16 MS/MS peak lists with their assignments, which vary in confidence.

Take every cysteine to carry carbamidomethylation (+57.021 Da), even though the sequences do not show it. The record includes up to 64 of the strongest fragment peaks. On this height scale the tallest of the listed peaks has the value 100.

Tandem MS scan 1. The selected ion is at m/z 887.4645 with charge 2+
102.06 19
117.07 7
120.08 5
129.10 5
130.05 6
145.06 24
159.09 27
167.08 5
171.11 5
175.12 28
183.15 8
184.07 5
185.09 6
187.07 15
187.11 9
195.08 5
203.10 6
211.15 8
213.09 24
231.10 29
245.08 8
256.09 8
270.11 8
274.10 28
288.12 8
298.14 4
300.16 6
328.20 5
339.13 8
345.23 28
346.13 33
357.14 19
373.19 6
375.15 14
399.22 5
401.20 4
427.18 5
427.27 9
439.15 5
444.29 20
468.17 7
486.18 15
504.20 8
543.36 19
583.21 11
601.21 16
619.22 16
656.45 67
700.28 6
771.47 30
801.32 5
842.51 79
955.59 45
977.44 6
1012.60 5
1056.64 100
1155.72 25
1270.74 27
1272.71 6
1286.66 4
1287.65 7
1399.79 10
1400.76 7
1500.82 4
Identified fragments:
1056.64	y10
842.51	y8
656.45	y6
955.59	y9
346.13	internal-TED
771.47	y7
231.10	internal-ET
175.12	y1
274.10	b3
345.23	y3
1270.74	y12
1155.72	y11
213.09	internal-ET-18
145.06	b2
444.29	y4
543.36	y5
357.14	b4-18
102.06	Imm-E
601.21	b6-18
619.22	b6
486.18	b5-18
187.07	internal-GE
375.15	b4
1399.79	y13
427.27	y4-17
245.08	internal-ED
288.12	internal-GET
270.11	internal-GET-18
504.20	b5
256.09	b3-18
117.07	a2
203.10	internal-ET-28
700.28	b7-18
300.16	internal-IAD
801.32	b8-18
328.20	y3-17
399.22	internal-ADIV
171.11	internal-GI
1500.82	y14
401.20	internal-TIAD
Peptide matches:
1. SGETEDVTIADIVVGIR, probability 99%
Mass error: -0.7 ppm
Bonds covered: 14 of 16

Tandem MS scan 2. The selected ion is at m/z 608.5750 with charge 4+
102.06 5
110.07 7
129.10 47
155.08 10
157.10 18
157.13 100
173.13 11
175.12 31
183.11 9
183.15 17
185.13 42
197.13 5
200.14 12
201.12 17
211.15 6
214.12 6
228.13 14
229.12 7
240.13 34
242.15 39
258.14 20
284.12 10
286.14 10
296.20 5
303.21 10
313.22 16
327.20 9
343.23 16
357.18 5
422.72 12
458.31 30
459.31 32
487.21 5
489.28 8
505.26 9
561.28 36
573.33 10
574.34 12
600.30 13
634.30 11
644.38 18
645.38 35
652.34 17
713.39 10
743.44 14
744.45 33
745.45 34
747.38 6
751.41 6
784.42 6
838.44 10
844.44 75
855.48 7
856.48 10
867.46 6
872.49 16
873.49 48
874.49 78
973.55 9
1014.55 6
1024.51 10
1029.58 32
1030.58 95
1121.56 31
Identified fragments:
561.28	y10^2
175.12	y1
1121.56	y10
652.34	y5
600.30	b6
838.44	y7
1024.51	y9
303.21	y2
713.39	b7
489.28	y4
867.46	b9-18
784.42	b8
751.41	y6
102.06	Imm-E
487.21	b5
Peptide matches:
1. GGKEDLLATVNLVPGESVYGEKR, probability 90%
Mass error: -1.9 ppm
Bonds covered: 12 of 22

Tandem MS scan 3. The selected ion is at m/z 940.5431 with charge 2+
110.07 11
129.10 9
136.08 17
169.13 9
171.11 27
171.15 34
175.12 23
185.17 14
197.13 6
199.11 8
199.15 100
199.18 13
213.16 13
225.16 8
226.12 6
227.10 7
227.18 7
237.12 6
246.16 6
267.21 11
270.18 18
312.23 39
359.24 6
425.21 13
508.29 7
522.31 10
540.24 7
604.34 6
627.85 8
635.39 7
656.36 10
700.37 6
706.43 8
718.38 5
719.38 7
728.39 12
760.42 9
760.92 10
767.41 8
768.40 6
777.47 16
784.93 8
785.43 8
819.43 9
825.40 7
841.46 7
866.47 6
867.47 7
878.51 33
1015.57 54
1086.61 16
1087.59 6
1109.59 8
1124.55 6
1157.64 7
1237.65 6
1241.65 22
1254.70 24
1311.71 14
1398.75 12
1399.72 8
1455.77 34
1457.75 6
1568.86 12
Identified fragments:
199.15	b2
1015.57	y9
312.23	b3
1455.77	y15
171.15	a2
878.51	y8
171.11	internal-IG
1254.70	y12
175.12	y1
136.08	Imm-Y
1086.61	y10
777.47	y7
185.17	internal-VI-28
1311.71	y13
213.16	internal-VI
199.18	internal-II-28
728.39	y15^2
1398.75	y14
1568.86	y16
110.07	Imm-H
656.36	y13^2
522.31	y4
760.42	y7-17
785.43	y16^2 iso1
706.43	y6
627.85	y12^2
784.93	y16^2
508.29	y9^2
841.46	y17^2
1157.64	y11
227.18	internal-II
719.38	y15-18^2
635.39	y5
359.24	y3
246.16	y2
226.12	internal-GPA
1237.65	y12-17
Peptide matches:
1. VVIIGSGPAAHTAAIYLAR, probability 99%
Mass error: +2.0 ppm
Bonds covered: 17 of 18

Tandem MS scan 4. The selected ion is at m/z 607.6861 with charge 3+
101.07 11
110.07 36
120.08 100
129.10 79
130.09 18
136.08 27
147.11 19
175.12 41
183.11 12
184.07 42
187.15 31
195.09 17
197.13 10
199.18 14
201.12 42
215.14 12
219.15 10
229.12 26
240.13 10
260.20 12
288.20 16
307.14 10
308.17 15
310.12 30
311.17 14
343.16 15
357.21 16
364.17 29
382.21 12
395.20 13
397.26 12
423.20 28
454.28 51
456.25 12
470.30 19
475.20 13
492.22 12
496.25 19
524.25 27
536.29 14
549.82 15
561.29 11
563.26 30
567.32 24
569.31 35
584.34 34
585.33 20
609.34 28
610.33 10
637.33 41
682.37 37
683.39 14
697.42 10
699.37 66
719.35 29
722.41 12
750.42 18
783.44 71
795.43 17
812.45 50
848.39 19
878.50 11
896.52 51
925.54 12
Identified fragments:
129.10	y1-18
783.44	y7
699.37	b6
896.52	y8
454.28	y4
812.45	b7
201.12	a2
110.07	Imm-H
569.31	y5
310.12	internal-DGH
423.20	internal-LDGH
229.12	b2
567.32	b5-18
585.33	b5
147.11	y1
470.30	b4
130.09	y1-17
795.43	b7-17
357.21	b3
343.16	internal-LDN
308.17	internal-GHI
925.54	b8
397.26	y3
260.20	y2
456.25	internal-LDNI
878.50	y8-18
Peptide matches:
1. DLKLDNILLTLDGHIK, probability 99%
Mass error: -2.3 ppm
Bonds covered: 13 of 15

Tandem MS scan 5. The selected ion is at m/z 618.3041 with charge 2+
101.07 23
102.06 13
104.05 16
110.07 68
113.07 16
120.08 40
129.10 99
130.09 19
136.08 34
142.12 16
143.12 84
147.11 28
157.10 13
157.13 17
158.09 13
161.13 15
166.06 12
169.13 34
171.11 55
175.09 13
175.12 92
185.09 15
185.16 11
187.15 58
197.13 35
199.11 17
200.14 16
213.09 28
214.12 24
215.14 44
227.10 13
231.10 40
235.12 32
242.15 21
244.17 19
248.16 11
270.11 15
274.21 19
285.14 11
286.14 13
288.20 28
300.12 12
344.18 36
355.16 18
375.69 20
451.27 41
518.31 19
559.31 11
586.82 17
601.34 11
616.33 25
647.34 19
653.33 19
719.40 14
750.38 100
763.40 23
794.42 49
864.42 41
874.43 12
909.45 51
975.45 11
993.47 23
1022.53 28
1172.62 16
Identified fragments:
129.10	a2
120.08	Imm-F
147.11	y1
616.33	y6
214.12	b3
101.07	Imm-Q
763.40	y7
130.09	y1-17
104.05	Imm-M
157.10	b2
874.43	y8-17
248.16	y2
559.31	y5
Peptide matches:
1. GVGMQFGPDVTK, probability 90%
Mass error: -6.4 ppm
Bonds covered: 7 of 11
Probable second peptide in the scan: AGIENPSDYIR [z=2] - y1 175.12, b3 242.15, y2 288.20, y3 451.27, y5 653.33, y6 750.38, y7 864.42, y8 993.47

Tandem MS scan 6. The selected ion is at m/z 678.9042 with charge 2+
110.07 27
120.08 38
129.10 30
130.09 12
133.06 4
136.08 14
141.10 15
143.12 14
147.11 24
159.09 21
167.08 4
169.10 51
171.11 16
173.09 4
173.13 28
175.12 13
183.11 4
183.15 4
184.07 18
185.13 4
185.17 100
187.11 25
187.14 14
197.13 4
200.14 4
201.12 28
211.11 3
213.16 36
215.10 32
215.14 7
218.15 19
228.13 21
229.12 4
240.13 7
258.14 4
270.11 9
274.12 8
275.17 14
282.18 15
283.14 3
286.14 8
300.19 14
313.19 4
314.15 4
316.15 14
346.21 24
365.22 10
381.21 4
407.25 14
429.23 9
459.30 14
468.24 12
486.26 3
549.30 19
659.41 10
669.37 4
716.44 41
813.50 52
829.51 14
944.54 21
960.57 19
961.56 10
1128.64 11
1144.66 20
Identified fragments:
185.17	a2
716.44	y8
213.16	b2
129.10	y1-18
201.12	y2-17
147.11	y1
346.21	y4
944.54	y10
1144.66	y12
218.15	y2
282.18	b3-18
459.30	y5
316.15	internal-SLD
275.17	y3
829.51	y9
300.19	b3
130.09	y1-17
659.41	y7
429.23	internal-ISLD
286.14	internal-DLG
313.19	internal-IAGA
200.14	y2-18
258.14	y3-17
Peptide matches:
1. VISLDLGSLIAGAK, probability 90%
Mass error: -6.3 ppm
Bonds covered: 11 of 13

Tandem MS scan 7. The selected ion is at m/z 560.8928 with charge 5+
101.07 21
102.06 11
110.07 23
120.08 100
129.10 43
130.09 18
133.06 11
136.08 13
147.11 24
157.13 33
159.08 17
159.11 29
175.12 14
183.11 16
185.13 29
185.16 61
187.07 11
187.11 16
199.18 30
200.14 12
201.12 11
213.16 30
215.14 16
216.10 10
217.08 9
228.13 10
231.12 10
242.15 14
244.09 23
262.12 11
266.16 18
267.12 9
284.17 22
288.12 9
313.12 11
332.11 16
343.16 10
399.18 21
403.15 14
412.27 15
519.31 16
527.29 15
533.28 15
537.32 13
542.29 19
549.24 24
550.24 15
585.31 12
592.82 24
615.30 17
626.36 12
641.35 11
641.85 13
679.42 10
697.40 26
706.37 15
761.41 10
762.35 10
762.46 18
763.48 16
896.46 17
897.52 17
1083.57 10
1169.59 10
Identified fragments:
120.08	Imm-F
185.16	a2
129.10	y1-18
213.16	b2
697.40	y6
147.11	y1
592.82	y11^2
110.07	Imm-H
284.17	y2
101.07	Imm-Q
542.29	y10^2
130.09	y1-17
266.16	y2-18
615.30	b6
896.46	y25^3
897.52	y8
332.11	internal-TDD
412.27	y3
527.29	y4
533.28	y10-18^2
403.15	internal-TDDA
626.36	y5
102.06	Imm-E
1083.57	y10
343.16	internal-QVD
288.12	internal-TGE
Peptide matches:
1. IVTDDAFLQVDQSALTGESLAVDKHK, probability 99%
Mass error: -0.5 ppm
Bonds covered: 12 of 25

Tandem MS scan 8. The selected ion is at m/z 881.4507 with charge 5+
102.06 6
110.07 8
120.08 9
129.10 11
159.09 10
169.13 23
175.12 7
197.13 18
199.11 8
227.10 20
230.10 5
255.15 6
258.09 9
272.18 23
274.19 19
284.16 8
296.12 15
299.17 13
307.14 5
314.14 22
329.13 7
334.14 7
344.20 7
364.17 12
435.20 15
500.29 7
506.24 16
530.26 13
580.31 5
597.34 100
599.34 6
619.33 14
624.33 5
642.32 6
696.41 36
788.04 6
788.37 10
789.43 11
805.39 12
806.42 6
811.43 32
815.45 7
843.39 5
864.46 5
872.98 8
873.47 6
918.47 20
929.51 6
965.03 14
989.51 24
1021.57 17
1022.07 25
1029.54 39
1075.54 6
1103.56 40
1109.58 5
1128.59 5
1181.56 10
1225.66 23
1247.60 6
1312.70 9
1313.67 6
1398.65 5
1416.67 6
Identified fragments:
1022.07	b18^2 iso1
989.51	y10
272.18	a2
918.47	y9
1021.57	b18^2
506.24	y5
435.20	y4
619.33	y6
965.03	b17^2
364.17	y3
129.10	y1-18
789.43	y8
788.37	y22^3 iso1
1181.56	y22^2
159.09	Imm-W
872.98	b15^2
110.07	Imm-H
329.13	internal-PCA
815.45	b14^2
929.51	b16^2
1247.60	y12
788.04	y22^3
102.06	Imm-E
307.14	y2
864.46	b15-17^2
1109.58	b9
Peptide matches:
1. WIEGARPWLHVGKVDIALPCATQNEVSKEEAEGLLAAGCK, probability 90%
Mass error: -0.7 ppm
Bonds covered: 15 of 39

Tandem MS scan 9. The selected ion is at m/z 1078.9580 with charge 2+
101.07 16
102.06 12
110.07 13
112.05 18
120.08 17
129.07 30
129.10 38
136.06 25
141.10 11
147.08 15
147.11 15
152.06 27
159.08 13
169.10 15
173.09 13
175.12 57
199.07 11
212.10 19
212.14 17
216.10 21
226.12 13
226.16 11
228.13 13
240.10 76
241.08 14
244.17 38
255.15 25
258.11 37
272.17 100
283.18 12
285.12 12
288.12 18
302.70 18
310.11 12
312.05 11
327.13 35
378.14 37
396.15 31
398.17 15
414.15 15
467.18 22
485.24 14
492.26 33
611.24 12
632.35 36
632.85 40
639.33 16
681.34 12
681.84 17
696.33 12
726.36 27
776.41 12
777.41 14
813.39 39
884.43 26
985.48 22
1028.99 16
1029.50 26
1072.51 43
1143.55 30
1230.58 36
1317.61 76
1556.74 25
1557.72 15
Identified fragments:
272.17	y2
240.10	b2-18
1317.61	y13
175.12	y1
1072.51	y10
813.39	y7
258.11	b2
1230.58	y12
327.13	b3-18
492.26	y4
1143.55	y11
129.07	internal-AG
726.36	y6
884.43	y8
1556.74	y16-98
255.15	y2-17
985.48	y9
216.10	internal-QS
120.08	Imm-F
101.07	Imm-Q
639.33	y5
241.08	b2-17
173.09	internal-TA
159.08	internal-SA
102.06	a1
Peptide matches:
1. EQSSAGS[Phospho]ISSASTASSFGYPR, probability 80%
2. EQSS[Phospho]AGSISSASTASSFGYPR, probability 10%
3. EQS[Phospho]SAGSISSASTASSFGYPR, probability 10%
Localization is not certain.

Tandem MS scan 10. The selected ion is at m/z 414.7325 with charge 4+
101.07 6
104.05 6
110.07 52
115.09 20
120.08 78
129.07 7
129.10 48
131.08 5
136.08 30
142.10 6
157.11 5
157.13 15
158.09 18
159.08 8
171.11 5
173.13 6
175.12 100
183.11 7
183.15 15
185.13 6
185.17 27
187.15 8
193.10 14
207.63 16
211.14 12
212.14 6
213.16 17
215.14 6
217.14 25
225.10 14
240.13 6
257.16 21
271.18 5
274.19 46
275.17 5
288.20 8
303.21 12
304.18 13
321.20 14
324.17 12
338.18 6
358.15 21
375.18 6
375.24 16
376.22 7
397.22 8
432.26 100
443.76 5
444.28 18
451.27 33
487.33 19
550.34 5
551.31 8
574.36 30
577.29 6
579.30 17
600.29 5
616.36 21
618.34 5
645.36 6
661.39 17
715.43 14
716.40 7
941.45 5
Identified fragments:
432.26	y4
175.12	y1
110.07	Imm-H
274.19	y2
136.08	Imm-Y
358.15	b3
257.16	y2-17
158.09	y1-17
207.63	y4-18^2
375.24	y3
157.13	internal-IA-28
183.15	internal-PI-28
193.10	a2
211.14	internal-PI
159.08	internal-GT
716.40	y8
129.07	internal-AG
104.05	Imm-M
185.13	internal-IA
101.07	internal-AG-28
645.36	y7
131.08	internal-GT-28
157.11	y1-18
Peptide matches:
1. GYHKPIMIAGGVGTVR, probability 90%
Mass error: +1.9 ppm
Bonds covered: 7 of 15

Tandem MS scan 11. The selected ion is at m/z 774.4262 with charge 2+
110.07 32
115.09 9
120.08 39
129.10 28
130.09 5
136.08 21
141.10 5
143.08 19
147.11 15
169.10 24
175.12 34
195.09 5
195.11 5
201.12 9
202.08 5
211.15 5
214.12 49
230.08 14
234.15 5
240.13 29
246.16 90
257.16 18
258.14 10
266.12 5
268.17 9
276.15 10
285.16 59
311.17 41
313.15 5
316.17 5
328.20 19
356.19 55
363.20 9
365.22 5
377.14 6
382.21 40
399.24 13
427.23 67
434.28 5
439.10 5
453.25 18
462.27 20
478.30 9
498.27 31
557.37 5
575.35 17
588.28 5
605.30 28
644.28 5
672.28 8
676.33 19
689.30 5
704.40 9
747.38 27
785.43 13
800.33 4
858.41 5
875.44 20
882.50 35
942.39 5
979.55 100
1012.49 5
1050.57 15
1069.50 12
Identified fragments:
979.55	y9
427.23	b6
285.16	b4
356.19	b5
214.12	b3
311.17	internal-AAAP
882.50	y8
498.27	b7
240.13	internal-AAP
129.10	y1-18
462.27	internal-PPPAV
143.08	b2
328.20	a5
257.16	a4
575.35	internal-PPPAVI
147.11	y1
399.24	a6
276.15	y2
258.14	y2-18
478.30	internal-PPAVI
363.20	internal-APPP
115.09	a2
268.17	internal-PAV
130.09	y1-17
365.22	internal-PPAV
Peptide matches:
1. AAAAAAAAPPPAVIEEK, probability 99%
Mass error: +1.5 ppm
Bonds covered: 10 of 16

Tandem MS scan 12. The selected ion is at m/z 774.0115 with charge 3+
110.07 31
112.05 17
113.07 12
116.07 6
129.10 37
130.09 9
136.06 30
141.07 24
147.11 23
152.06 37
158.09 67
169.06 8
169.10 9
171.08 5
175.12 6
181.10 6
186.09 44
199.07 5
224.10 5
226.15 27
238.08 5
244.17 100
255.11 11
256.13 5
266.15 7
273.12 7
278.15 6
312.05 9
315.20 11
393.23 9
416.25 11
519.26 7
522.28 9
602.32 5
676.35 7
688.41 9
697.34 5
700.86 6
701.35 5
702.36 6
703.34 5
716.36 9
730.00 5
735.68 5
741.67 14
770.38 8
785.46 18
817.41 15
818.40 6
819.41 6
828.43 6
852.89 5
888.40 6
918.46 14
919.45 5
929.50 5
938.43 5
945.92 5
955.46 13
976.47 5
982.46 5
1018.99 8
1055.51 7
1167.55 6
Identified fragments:
244.17	y2
158.09	a2
186.09	b2
129.10	y1-18
110.07	Imm-H
226.15	y2-18
147.11	y1
817.41	y8
918.46	y9
955.46	b10-98
315.20	y3
416.25	y4
255.11	b3-18
716.36	y7
130.09	y1-17
169.10	internal-AP
169.06	b2-17
1018.99	y20-98^2
519.26	y10-18^2
1055.51	y10
273.12	b3
1167.55	b12-98
703.34	b14-98^2
602.32	y6
Peptide matches:
1. NASTDALRGS[Phospho]PDHTTNGETAPK, probability 85%
2. NAST[Phospho]DALRGSPDHTTNGETAPK, probability 10%
3. NAS[Phospho]TDALRGSPDHTTNGETAPK, probability 5%
Localization is not certain.
Mass error: -0.1 ppm
Bonds covered: 11 of 21

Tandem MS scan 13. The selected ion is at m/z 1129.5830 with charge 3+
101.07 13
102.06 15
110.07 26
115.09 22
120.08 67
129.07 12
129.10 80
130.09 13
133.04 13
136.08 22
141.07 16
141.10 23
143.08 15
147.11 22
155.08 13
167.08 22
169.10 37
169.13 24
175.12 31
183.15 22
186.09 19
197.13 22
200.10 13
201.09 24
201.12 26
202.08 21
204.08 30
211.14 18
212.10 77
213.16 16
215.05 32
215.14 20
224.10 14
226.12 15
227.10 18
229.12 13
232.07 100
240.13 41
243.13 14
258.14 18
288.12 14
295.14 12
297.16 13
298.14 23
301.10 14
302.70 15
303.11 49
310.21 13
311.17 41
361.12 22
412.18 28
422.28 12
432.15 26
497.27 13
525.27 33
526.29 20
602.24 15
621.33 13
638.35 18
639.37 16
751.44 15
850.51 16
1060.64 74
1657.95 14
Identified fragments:
232.07	b2
129.10	y1-18
1060.64	y9
120.08	Imm-F
303.11	b3
311.17	internal-NPV
525.27	internal-PEANI
204.08	a2
412.18	internal-PEAN
432.15	b4
298.14	internal-PEA
361.12	internal-CAE
147.11	y1
526.29	internal-PIVSE
638.35	internal-PEANIL
850.51	y7
639.37	internal-PIVSEI
751.44	y6
102.06	Imm-E
1657.95	y15
288.12	internal-AES
130.09	y1-17
133.04	Imm-C(cam)
310.21	internal-VPI
422.28	y3
Peptide matches:
1. ACAESCPEANILVISNPVNSTVPIVSEIFKK, probability 90%
Mass error: +0.3 ppm
Bonds covered: 9 of 30

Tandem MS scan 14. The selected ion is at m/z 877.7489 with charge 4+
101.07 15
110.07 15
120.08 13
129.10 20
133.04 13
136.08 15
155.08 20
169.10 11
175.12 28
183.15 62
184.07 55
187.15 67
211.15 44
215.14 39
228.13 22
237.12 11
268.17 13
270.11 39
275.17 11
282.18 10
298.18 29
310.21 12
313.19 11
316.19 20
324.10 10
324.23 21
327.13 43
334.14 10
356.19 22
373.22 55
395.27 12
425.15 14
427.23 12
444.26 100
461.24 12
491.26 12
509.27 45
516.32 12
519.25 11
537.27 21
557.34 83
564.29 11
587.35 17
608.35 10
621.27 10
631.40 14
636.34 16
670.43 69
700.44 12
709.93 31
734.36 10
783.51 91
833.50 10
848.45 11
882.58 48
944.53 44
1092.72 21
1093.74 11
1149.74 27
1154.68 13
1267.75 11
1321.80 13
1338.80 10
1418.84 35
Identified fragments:
444.26	y4
783.51	y7
557.34	y5
670.43	y6
187.15	a2
183.15	internal-LP-28
373.22	y3
882.58	y8
211.15	internal-LP
327.13	internal-PGDG
215.14	b2
270.11	internal-PGD
1418.84	y14
709.93	y14^2
298.18	b3-18
175.12	y1
1149.74	y11
228.13	internal-IN
356.19	y3-17
324.23	internal-PLL
1092.72	y10
537.27	internal-PGDGPI
155.08	internal-PG
316.19	b3
136.08	Imm-Y
110.07	Imm-H
101.07	Imm-Q
631.40	internal-PAIVHI
268.17	internal-GPI
133.04	Imm-C(cam)
1321.80	y13
310.21	internal-PIV
427.23	y4-17
461.24	b4-18
395.27	internal-LPAI
848.45	b15^2
169.10	internal-PA
621.27	b5-18
324.10	internal-YC
734.36	b6-18
282.18	internal-LPA
Peptide matches:
1. TLTYCLPAIVHINAQPLLAPGDGPIVLILAPTR, probability 90%
Mass error: -0.6 ppm
Bonds covered: 14 of 32

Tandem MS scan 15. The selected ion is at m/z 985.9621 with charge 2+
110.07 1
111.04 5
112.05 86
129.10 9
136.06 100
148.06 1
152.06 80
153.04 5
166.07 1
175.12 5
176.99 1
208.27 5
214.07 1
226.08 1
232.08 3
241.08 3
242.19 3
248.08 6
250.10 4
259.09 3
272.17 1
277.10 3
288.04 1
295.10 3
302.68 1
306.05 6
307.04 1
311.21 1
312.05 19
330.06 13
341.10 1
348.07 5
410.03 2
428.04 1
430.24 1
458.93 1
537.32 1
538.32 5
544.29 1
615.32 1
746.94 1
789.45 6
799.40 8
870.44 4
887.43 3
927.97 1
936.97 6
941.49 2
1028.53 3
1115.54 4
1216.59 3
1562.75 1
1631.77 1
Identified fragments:
799.40	y8
936.97	parent-98^2
175.12	y1
1115.54	y12
870.44	y9
1216.59	y13
242.19	b2
1028.53	y11
941.49	y10
430.24	y4
1631.77	y18-98
311.21	b3-98
1562.75	y17
544.29	y5
615.32	y6
Peptide matches:
1. KLS[Phospho]SSTATSSAAPSANPSAR, probability 70%
2. KLSSS[Phospho]TATSSAAPSANPSAR, probability 5%
3. KLSS[Phospho]STATSSAAPSANPSAR, probability 5%
4. KLSSST[Phospho]ATSSAAPSANPSAR, probability 5%
Localization is not certain.

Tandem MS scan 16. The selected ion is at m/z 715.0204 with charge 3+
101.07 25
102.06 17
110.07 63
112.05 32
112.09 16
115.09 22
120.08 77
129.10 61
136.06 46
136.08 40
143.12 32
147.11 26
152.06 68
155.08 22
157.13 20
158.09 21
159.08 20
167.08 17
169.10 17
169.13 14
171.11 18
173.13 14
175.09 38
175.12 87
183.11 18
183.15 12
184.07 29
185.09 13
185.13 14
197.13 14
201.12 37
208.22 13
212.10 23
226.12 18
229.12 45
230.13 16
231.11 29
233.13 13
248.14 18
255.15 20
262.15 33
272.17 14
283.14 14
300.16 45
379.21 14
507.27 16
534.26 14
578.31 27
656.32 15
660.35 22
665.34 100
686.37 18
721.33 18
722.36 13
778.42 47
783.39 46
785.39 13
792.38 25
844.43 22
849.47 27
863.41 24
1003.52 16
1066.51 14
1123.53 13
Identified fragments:
665.34	y6
175.12	y1
120.08	Imm-F
778.42	y7
783.39	b14^2
300.16	b3
229.12	b2
201.12	a2
849.47	y8
578.31	y5
101.07	Imm-Q
158.09	y1-17
507.27	y4
112.09	Imm-R-17
379.21	y3
Peptide matches:
1. IDALQTKT[Phospho]DDLAISAQGFR, probability 55%
2. IDALQT[Phospho]KTDDLAISAQGFR, probability 45%
Localization is not certain.

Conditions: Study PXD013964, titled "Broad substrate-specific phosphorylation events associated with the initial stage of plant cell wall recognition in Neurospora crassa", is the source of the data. Material from Neurospora crassa was analysed. The protein sample was treated with trypsin for digestion. The instrument was Q Exactive.